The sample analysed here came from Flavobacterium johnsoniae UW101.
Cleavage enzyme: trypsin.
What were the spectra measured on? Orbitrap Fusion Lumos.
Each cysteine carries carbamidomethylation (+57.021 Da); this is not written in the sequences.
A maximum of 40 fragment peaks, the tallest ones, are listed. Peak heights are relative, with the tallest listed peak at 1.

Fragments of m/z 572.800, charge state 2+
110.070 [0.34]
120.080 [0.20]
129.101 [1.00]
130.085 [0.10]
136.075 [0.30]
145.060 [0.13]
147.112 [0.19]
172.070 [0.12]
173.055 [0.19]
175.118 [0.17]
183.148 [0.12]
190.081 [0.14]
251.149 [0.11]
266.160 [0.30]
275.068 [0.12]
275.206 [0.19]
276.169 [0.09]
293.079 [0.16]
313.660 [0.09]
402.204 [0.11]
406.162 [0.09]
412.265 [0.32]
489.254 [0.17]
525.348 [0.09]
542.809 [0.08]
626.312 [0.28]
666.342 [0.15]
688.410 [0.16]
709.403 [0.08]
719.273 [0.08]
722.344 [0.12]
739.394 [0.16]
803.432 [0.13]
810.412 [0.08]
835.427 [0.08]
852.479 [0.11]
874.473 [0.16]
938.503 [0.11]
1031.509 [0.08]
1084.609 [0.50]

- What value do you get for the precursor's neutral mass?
  With 1.00728 as the proton mass, (m/z − 1.00728) × 2 = 1143.585 Da.

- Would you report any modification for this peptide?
  No modification to report.

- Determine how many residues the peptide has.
  Number of residues: 9.

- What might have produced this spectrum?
  IDIHDQLYK, 99%

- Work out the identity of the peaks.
  y1-H2O+ 129.101, imm H 110.070, imm Y 136.075, y1+ 147.112, y5+ 666.342, b6+ 722.344, y6++ 402.204, y1-NH3+ 130.085, b7+ 835.427, y8+ 1031.509
Further peaks fit a co-eluting peptide: DGQGFKPLADYIHKK, 3+, precursor 572.97. Ions: b2+ 173.055, y2+ 275.206, y3+ 412.265, y4+ 525.348, y5+ 688.410, y6+ 803.432, y7+ 874.473, y9+ 1084.609